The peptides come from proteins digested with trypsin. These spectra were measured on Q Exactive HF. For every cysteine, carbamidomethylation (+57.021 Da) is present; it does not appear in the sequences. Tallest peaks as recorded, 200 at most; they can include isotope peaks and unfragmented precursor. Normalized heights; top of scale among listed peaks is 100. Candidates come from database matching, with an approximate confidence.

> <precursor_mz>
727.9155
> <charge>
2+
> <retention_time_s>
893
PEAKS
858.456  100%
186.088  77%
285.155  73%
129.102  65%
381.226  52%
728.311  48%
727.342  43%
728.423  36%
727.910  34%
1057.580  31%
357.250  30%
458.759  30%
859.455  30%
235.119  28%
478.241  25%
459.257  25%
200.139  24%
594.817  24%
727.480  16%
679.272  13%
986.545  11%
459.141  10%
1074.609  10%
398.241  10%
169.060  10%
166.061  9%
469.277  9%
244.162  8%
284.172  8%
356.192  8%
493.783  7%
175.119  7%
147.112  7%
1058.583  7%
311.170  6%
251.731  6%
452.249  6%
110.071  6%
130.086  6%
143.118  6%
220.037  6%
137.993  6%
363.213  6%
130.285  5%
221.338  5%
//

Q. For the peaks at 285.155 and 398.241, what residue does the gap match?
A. The difference is 113.086, which corresponds to leucine or isoleucine (L/I), residue mass 113.084.

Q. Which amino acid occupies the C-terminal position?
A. K = lysine.

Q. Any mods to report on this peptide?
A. No reportable modification.

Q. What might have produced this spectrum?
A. GQVLAKPGSVHPHK - 0.99

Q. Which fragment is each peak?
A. 110.071 imm(H), 129.102 y1-18, 130.086 y1-17, 147.112 y1, 169.060 b2-17, 186.088 b2, 200.139 int(AK), 235.119 int(HP), 284.172 y2, 285.155 b3, 363.213 y3-18, 381.226 y3, 398.241 b4, 452.249 b5-17, 469.277 b5, 478.241 int(PGSVH), 493.783 y9^2+, 727.910 p^2+, 858.456 y8, 859.455 y8 M+1, 986.545 y9, 1057.580 y10, 1058.583 y10 M+1, 1074.609 b11

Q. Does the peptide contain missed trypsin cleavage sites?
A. No missed cleavages.